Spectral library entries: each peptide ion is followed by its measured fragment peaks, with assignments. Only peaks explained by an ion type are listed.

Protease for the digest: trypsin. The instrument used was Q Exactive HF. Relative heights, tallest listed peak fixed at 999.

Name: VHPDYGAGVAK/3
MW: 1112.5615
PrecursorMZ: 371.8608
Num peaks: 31
101.071 129 int GA-CO
110.071 382 immonium H
129.066 113 int GA
129.102 805 y1-H2O
130.086 216 y1-NH3
136.075 999 immonium Y
147.112 495 y1
157.097 172 int GV
185.092 52 int PD-CO
186.087 38 int GAG
200.139 122 y2-H2O
201.123 61 y2-NH3
209.140 141 a2
213.086 209 int PD
218.149 782 y2
228.133 120 int AGV
235.118 56 int HP
237.134 894 b2
285.154 37 int GAGV
317.217 142 y3
350.145 74 int HPD
374.239 752 y4
376.150 82 int PDY
433.172 156 int PDYG
445.276 233 y5
449.214 313 b4
502.297 250 y6
584.285 41 a5
612.274 91 b5
651.281 32 b6-H2O
669.295 227 b6
Estimated confidence: confident, 99%

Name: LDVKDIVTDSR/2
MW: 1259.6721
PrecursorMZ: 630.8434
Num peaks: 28
158.092 61 y1-NH3
175.118 179 y1
201.122 155 a2
228.169 129 int VK
229.118 333 b2
244.130 29 int KD
245.124 51 y2-NH3
262.150 867 y2
328.186 55 b3
343.198 96 int DVK
377.178 33 y3
428.285 30 a4
456.281 73 b4
458.227 30 int DVKD
458.741 35 y8-NH3²⁺
467.253 246 y8²⁺
478.224 160 y4
516.785 99 y9²⁺
553.296 39 b5-H2O
571.309 133 b5
574.302 70 y10²⁺
577.292 318 y5
672.362 61 y6-H2O
684.391 60 b6
690.376 354 y6
805.401 999 y7
933.493 249 y8
1032.559 45 y9
Estimated confidence: confident, 99%